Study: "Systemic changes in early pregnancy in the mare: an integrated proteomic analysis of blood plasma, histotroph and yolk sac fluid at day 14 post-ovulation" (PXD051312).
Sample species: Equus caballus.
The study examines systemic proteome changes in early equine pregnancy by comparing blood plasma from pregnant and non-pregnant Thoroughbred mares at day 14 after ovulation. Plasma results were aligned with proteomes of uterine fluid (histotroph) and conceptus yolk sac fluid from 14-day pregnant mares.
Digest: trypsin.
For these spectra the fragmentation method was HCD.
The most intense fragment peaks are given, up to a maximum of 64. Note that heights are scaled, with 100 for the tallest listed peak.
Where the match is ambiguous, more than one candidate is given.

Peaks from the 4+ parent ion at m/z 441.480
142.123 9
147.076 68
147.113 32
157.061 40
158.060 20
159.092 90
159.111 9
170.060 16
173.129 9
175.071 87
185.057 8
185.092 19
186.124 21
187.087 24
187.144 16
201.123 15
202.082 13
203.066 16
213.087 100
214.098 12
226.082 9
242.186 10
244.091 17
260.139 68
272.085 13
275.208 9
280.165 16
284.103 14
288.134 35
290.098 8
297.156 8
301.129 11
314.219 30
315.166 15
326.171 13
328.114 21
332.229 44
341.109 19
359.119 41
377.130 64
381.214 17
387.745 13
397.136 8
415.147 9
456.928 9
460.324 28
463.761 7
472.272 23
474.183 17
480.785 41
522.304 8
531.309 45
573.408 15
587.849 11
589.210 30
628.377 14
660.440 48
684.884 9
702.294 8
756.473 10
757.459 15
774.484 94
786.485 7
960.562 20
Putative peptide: SSSDPDLTWNSLKGKK [99%]
Modifications: none
Theoretical neutral mass: 1761.8897 Da
Measured neutral mass: 1761.891 Da
Stretches of unproven order: S3-D4
Peak annotations: 147.113 [y1] | 275.208 [y2] | 332.229 [y3] | 460.324 [y4] | 573.408 [y5] | 660.440 [y6] | 774.484 [y7] | 387.745 [y7^2+] | 960.562 [y8] | 480.785 [y8^2+] | 531.309 [y9^2+] | 587.849 [y10^2+] | 175.071 [b2] | 377.130 [b4] | 474.183 [b5] | 589.210 [b6] | 702.294 [b7] | 314.219 [y3-H2O] | 756.473 [y7-H2O] | 757.459 [y7-NH3] | 472.272 [y8-NH3^2+] | 522.304 [y9-H2O^2+] | 684.884 [y12-H2O^2+] | 157.061 [b2-H2O] | 244.091 [b3-H2O] | 359.119 [b4-H2O] | 147.076 [a2] | 173.129 [SL-CO internal] | 185.057 [SD-H2O internal] | 185.092 [DP-CO internal] | 186.124 [KG internal] | 201.123 [SL internal] | 202.082 [NS internal] | 203.066 [SD internal] | 213.087 [DP internal] | 242.186 [LK internal] | 260.139 [TW-CO internal] | 272.085 [SSD-H2O internal] | 288.134 [TW internal] | 290.098 [SSD internal] | 297.156 [NSL-H2O internal] | 301.129 [WN internal] | 315.166 [NSL internal] | 326.171 [PDL internal] | 328.114 [DPD internal] | 415.147 [SDPD internal] | 159.092 [immonium W]